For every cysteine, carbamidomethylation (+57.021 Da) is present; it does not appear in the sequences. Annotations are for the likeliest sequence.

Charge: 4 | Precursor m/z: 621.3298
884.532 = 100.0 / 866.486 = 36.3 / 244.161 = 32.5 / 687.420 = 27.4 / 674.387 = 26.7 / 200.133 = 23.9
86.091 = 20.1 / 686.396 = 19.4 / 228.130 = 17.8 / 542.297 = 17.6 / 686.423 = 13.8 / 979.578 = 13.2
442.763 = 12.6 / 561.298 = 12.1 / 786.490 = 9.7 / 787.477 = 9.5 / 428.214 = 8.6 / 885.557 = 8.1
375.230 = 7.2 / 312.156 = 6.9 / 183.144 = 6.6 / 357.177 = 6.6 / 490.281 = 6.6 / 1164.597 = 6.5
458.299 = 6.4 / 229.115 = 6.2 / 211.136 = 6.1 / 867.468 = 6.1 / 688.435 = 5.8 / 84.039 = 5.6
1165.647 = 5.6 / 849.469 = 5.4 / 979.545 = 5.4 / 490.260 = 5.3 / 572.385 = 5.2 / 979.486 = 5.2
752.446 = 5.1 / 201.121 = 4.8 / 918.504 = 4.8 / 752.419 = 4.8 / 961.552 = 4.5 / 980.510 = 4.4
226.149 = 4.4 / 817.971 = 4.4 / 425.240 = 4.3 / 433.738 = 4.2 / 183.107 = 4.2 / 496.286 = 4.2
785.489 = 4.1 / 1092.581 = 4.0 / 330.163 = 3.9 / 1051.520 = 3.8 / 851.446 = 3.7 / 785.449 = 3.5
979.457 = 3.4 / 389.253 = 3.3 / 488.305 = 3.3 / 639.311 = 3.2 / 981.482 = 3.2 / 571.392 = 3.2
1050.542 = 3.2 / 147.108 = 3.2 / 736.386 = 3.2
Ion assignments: y3 +KNK (389.253), b2 +VQ (228.130), b7 (752.419), b9 +NI (979.545), b10-H2O (1092.581)
Rank 1: VQLAWPGNIMQHVNRYWKNK (low)

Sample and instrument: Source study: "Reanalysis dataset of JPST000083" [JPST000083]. Organism(s): Homo sapiens. The sample: strain: 414C2 induced pluripotent stem cell line; material: cells. Digestion enzyme: trypsin. Measurements were performed with TripleTOF 5600 as the instrument.